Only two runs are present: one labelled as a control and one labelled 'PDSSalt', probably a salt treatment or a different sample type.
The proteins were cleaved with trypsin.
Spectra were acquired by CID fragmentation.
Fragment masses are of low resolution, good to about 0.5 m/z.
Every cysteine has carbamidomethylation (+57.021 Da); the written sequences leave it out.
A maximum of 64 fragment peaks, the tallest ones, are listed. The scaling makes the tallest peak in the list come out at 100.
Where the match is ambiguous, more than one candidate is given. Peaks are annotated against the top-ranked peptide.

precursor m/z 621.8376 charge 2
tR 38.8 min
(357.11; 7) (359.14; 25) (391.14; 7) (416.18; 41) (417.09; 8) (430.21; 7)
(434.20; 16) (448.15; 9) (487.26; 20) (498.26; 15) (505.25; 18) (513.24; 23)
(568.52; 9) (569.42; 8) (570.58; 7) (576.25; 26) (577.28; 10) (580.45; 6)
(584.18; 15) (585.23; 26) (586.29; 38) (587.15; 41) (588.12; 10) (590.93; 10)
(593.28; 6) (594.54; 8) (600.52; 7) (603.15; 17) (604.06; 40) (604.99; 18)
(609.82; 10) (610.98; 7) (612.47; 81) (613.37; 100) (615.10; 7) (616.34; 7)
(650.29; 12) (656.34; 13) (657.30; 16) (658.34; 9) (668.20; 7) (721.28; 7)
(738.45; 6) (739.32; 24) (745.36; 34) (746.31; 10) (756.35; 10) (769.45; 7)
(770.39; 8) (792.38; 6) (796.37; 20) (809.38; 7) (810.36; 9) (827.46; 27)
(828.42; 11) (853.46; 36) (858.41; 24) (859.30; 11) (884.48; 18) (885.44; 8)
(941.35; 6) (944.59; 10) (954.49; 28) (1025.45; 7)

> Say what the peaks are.
359.14: y3 | 416.18: y4 | 487.26: y5 | 616.34: y6 | 745.36: y7 | 858.41: y8 | 498.26: b5 | 756.35: b7 | 827.46: b8 | 884.48: b9 | 954.49: y9-NH3 | 1025.45: y10-NH3 | 738.45: b7-H2O | 809.38: b8-H2O | 612.47: p-H2O++ | 417.09: y4 13C | 746.31: y7 13C | 828.42: b8 13C | 859.30: y8 13C | 885.44: b9 13C

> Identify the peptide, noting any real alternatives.
VTALIEEAGPSR - almost certain

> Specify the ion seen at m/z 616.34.
m/z 616.34, ion y6, the last 6 residues (EAGPSR), charge 1+.